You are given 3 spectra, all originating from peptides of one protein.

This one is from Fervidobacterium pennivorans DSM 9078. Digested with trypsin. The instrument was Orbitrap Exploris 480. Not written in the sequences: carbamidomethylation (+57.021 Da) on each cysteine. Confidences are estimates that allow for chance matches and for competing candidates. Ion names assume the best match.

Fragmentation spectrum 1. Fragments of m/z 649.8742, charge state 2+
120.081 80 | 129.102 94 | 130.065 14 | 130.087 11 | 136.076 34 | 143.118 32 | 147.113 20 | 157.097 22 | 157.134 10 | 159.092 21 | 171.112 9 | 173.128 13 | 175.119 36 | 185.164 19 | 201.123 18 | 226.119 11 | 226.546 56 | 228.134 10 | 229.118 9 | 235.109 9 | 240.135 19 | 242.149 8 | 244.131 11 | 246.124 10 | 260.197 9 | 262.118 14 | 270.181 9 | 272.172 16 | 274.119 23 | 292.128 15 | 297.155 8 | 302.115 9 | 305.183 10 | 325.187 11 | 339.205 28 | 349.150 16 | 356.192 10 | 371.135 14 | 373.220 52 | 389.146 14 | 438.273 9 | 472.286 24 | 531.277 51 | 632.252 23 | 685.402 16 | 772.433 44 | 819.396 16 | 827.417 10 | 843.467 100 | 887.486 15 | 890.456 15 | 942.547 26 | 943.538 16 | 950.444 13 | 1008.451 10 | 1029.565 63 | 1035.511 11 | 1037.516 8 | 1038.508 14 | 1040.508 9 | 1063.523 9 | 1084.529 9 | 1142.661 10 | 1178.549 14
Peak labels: {"175.119": "y1 +R", "373.220": "y3 +PT", "472.286": "y4 +V", "685.402": "y6 +NV", "772.433": "y7 +S", "843.467": "y8 +A", "942.547": "y9 +V", "1029.565": "y10 +S", "1142.661": "y11 +I", "157.097": "b2 +GV", "270.181": "b3 +I", "356.192": "y3-NH3", "339.205": "b4-H2O", "438.273": "b5-H2O", "129.102": "a2"}
Proposed peptide: GVISVASNVVPTR (99%)
Likely co-fragmented peptide: AVTFREDMLDKIPEGTK (3+), giving y1 147.113, b2 171.112, y3 305.183, y5 531.277, b7 819.396, y8 887.486, b8 950.444, b9 1063.523, b10 1178.549

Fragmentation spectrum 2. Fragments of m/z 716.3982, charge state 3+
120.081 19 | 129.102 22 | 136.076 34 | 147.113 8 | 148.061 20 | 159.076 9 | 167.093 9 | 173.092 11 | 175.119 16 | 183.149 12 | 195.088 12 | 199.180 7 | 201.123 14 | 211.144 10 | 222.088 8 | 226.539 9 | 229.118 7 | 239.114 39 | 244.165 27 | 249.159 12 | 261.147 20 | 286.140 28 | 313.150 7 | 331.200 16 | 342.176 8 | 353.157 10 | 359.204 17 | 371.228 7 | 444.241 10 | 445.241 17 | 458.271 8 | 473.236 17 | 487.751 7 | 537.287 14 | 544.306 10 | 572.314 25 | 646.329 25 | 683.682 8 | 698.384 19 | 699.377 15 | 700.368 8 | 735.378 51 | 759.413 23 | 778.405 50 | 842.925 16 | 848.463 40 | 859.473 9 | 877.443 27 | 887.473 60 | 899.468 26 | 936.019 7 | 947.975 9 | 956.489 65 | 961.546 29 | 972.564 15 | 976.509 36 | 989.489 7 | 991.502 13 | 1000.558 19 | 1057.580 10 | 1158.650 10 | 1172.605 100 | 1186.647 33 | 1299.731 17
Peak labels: {"175.119": "y1 +R", "359.204": "y3 +PS", "458.271": "y4 +V", "572.314": "y5 +N", "735.378": "y6 +Y", "848.463": "y7 +I", "961.546": "y8 +I", "936.019": "y16^2", "877.443": "b7", "976.509": "b8 +V", "537.287": "b9^2 +P", "1186.647": "b10 +I", "1299.731": "b11 +I", "342.176": "y3-NH3", "249.159": "a2", "1158.650": "a10", "136.076": "immonium Y"}
Proposed peptide: YLSERLDVPIIIYNVPSR (99%)

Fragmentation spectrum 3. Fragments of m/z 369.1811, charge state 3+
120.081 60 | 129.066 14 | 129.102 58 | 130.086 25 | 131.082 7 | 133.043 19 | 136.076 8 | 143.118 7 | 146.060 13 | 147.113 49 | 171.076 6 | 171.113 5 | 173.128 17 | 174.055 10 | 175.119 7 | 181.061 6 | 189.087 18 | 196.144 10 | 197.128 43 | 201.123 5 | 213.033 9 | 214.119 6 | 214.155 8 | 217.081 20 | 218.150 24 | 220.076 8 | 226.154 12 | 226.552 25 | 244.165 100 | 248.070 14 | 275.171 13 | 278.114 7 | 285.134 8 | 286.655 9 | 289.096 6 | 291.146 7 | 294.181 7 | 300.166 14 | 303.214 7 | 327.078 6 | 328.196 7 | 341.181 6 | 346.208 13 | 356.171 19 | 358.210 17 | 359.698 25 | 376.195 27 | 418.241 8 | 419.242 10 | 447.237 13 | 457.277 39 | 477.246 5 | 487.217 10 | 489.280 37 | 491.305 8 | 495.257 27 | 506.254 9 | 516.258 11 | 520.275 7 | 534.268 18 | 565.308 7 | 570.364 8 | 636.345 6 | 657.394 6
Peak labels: {"147.113": "y1 +K", "218.150": "y2 +A", "275.171": "y3 +G", "346.208": "y4 +A", "356.171": "b3 +AFH", "487.217": "b4 +M", "129.102": "y1-H2O", "130.086": "y1-NH3", "201.123": "y2-NH3", "328.196": "y4-H2O", "289.096": "internal CAG", "120.081": "immonium F", "133.043": "immonium C(cam)"}
Proposed peptide: AFHMICAGAK (99%)

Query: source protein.
4-hydroxy-tetrahydrodipicolinate synthase (dapA, H9UAA9).

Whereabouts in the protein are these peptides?
YLSERLDVPIIIYNVPSR (129-146), AFHMICAGAK (201-210), GVISVASNVVPTR (211-223).

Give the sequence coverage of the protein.
covered=41; length=302 residues; coverage=14%